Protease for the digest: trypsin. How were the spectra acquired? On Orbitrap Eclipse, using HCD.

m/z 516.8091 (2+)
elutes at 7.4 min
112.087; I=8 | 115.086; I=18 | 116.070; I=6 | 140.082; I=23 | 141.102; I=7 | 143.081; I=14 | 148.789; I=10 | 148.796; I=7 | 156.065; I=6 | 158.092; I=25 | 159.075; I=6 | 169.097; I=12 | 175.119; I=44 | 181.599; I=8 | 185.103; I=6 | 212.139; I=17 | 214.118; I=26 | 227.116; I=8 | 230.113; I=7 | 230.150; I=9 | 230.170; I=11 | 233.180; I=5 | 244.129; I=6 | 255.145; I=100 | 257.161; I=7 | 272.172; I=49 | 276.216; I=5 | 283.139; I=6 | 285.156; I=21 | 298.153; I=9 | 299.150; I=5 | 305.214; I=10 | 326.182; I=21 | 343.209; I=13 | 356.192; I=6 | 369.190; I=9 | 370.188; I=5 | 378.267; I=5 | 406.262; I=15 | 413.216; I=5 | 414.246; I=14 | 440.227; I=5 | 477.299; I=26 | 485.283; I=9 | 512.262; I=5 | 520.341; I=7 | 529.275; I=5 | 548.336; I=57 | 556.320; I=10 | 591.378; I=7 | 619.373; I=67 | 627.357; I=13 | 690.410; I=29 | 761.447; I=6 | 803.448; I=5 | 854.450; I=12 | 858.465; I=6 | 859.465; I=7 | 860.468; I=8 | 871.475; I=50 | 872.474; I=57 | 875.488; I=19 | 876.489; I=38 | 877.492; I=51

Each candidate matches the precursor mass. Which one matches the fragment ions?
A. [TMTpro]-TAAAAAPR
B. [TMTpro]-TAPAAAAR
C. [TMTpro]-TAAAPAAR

Which one? A, [TMTpro]-TAAAAAPR. Matched b and y ion counts: 13 for A, 5 for B and 9 for C.

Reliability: almost certain, 99%
Peaks accounted for: [(255.145, "y2-NH3"), (619.373, "b4"), (548.336, "b3"), (272.172, "y2"), (175.119, "y1"), (690.410, "b5"), (477.299, "b2"), (214.118, "int AAA"), (158.092, "y1-NH3"), (326.182, "y3-NH3"), (285.156, "int AAAA"), (115.086, "int AA-CO"), (406.262, "b1"), (143.081, "int AA"), (414.246, "y4"), (627.357, "y7"), (343.209, "y3"), (169.097, "int AP"), (305.214, "tag ion"), (556.320, "y6"), (485.283, "y5"), (112.087, "immonium R-NH3"), (141.102, "int AP-CO"), (520.341, "a3"), (591.378, "a4"), (761.447, "b6"), (378.267, "a1")]